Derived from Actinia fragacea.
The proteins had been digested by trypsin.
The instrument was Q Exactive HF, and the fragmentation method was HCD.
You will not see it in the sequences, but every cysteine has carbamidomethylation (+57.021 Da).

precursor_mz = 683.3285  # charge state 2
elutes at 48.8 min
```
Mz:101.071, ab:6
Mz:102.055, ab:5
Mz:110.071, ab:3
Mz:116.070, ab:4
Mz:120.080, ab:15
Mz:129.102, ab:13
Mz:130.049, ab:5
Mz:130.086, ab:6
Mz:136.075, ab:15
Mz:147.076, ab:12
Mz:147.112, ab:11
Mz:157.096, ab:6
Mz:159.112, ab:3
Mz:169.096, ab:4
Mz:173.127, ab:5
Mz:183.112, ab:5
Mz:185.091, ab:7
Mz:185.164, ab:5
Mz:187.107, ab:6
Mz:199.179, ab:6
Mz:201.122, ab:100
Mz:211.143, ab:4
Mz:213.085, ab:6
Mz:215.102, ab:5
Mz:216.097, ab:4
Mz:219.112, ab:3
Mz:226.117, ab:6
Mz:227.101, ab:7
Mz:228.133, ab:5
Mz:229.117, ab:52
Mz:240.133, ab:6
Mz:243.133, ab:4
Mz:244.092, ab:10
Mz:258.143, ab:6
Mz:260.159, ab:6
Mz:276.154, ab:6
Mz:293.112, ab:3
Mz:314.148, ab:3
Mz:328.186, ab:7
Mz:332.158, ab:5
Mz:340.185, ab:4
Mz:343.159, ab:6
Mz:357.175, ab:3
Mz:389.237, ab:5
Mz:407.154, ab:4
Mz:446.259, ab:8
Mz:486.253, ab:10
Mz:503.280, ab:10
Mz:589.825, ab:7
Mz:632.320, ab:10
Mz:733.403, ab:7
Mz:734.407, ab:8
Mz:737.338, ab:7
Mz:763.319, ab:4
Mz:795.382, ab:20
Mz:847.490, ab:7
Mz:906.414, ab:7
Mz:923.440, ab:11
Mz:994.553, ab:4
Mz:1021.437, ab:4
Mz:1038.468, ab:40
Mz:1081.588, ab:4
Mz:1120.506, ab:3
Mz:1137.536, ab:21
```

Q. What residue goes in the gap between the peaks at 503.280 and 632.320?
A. Gap of 129.040 observed, consistent with residue mass 129.043 for glutamate (E).

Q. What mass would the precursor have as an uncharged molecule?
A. A neutral mass of 1364.642 Da follows from (m/z − 1.00728) × 2.

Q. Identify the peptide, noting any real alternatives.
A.
* DIVDQYENLEK	99%

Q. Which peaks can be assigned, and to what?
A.
m/z 101.071: Imm-Q
m/z 102.055: Imm-E
m/z 129.102: y1-H2O+
m/z 130.086: y1-NH3+
m/z 136.075: Imm-Y
m/z 147.112: y1+
m/z 187.107: int(VD-CO)
m/z 201.122: a2+
m/z 215.102: int(VD)
m/z 216.097: int(DQ-CO)
m/z 228.133: int(NL)
m/z 229.117: b2+
m/z 243.133: int(LE)
m/z 244.092: int(DQ)
m/z 258.143: y2-H2O+
m/z 276.154: y2+
m/z 293.112: int(YE)
m/z 328.186: b3+
m/z 343.159: int(VDQ)
m/z 357.175: int(ENL)
m/z 389.237: y3+
m/z 407.154: int(DQY)
m/z 486.253: y4-NH3+
m/z 503.280: y4+
m/z 632.320: y5+
m/z 795.382: y6+
m/z 906.414: y7-NH3+
m/z 923.440: y7+
m/z 1021.437: y8-NH3+
m/z 1038.468: y8+
m/z 1120.506: y9-NH3+
m/z 1137.536: y9+

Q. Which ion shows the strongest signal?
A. mz=201.122; ion=a2+; description=the first 2 residues (DI), charge 1+, minus CO

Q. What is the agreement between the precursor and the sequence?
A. Theoretical m/z 683.3303; mass error -2.6 ppm.

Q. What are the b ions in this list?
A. b2 and b3.

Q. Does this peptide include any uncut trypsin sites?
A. Missed cleavages: none.